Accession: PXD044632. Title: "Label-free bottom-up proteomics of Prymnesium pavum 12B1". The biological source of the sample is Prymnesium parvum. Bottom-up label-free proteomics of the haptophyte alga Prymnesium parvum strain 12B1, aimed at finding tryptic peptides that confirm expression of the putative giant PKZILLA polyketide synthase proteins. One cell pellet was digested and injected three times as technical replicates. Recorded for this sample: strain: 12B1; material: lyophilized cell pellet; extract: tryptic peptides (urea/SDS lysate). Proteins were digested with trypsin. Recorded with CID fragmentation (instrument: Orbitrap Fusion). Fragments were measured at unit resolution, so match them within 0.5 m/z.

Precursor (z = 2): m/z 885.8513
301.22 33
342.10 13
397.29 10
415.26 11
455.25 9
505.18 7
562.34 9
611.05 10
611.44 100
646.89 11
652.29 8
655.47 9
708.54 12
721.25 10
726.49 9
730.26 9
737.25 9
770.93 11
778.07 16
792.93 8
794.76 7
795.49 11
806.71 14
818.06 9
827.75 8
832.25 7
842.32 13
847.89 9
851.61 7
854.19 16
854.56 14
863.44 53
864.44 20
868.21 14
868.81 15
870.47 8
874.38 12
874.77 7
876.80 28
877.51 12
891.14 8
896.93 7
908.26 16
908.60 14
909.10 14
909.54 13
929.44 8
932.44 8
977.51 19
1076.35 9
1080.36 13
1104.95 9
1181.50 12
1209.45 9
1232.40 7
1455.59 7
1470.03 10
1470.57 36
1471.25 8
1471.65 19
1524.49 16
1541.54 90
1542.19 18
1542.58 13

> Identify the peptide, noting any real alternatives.
* YGQDAC(+57.02)NVGDEGGFAPN, 0.99

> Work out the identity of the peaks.
  301.22 y(3)
  505.18 y(5)
  562.34 y(6)
  863.44 y(9)
  1076.35 y(11)
  908.26 b(8)
  1080.36 b(10)
  1209.45 b(11)
  1470.57 b(14)
  1541.54 b(15)
  891.14 b(8)-NH3
  1524.49 b(15)-NH3
  1181.50 a(11)
  876.80 precursor-H2O++
  864.44 y(9) isotope

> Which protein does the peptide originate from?
phosphopyruvate hydratase (AB1Y20_006690, A0AB34IZ43), residues 259 to 275; number of other genes with the same peptide: 3.

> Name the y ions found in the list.
y3, y5, y6, y9 and y11.

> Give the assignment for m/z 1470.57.
The peak at m/z 1470.57 comes from b(14), that is, the first 14 residues (YGQDACNVGDEGGF), charge 1+.